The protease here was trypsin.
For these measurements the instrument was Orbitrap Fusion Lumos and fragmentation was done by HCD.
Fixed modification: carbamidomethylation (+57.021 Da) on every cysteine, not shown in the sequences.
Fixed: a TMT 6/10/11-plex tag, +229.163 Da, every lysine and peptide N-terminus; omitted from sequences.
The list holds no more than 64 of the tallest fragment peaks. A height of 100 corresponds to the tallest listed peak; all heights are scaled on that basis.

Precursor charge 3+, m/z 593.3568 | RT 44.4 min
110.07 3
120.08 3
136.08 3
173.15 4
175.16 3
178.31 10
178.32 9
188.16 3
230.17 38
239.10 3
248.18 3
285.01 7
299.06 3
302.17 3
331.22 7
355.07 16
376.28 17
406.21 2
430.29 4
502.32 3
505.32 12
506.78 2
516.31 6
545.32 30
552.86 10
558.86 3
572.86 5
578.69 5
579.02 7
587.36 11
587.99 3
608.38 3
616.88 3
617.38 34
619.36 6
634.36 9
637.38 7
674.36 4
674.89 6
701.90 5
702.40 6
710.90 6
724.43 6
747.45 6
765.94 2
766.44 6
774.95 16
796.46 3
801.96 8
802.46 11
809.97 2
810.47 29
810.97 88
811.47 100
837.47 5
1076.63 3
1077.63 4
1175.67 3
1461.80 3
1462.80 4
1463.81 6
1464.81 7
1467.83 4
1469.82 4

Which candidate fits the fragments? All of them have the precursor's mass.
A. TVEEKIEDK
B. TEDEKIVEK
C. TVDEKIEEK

C - TVDEKIEEK. The counts of b and y ions that match are 6 for A, 6 for B and 16 for C.

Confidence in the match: 0.99
Marked peaks:
tag ion	230.17
b1	331.22
y1	376.28
b2	430.29
y2	505.32
b5++	516.31
b3	545.32
y5++	552.86
b6++	572.86
parent-H2O+++	587.36
y6-H2O++	608.38
y6++	617.38
y3	634.36
b7++	637.38
b4	674.36
y7++	674.89
b8++	701.90
b8++ 13C	702.40
y8++	724.43
y4	747.45